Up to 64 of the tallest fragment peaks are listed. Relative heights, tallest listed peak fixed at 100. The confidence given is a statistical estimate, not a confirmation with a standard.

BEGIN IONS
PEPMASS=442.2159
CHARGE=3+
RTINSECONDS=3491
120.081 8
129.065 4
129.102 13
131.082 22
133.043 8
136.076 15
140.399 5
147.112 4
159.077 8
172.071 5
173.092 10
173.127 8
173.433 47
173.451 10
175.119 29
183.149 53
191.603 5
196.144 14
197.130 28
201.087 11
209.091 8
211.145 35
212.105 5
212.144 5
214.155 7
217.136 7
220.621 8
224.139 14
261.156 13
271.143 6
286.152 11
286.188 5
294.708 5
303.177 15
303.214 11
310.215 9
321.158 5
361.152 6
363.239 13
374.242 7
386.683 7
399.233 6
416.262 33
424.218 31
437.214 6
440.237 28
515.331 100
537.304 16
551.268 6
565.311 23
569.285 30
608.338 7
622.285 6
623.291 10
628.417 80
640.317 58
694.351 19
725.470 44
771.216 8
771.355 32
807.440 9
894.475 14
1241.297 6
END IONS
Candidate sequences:
* NGVC(+57.02)SLEFDRK 90%
Matched intensity: 12%
Cleavages seen: 8 of 10
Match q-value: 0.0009
Observed mass: 1323.626 Da
Peaks accounted for: {"y1": 147.112, "y2": 303.214, "y4": 565.311, "y5": 694.351, "y6": 807.440, "y7": 894.475, "b2": 172.071, "b3": 271.143, "y1-H2O": 129.102, "y2-NH3": 286.188, "F immonium": 120.081, "C(cam) immonium": 133.043}

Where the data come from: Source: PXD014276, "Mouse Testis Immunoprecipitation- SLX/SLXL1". The biological material was derived from Mus musculus. Conditions of this sample: material: testis lysate; treatment: SLX/SLXL1 antibody immunoprecipitation. Digestion of the proteins employed trypsin. Fragment ions were generated by HCD.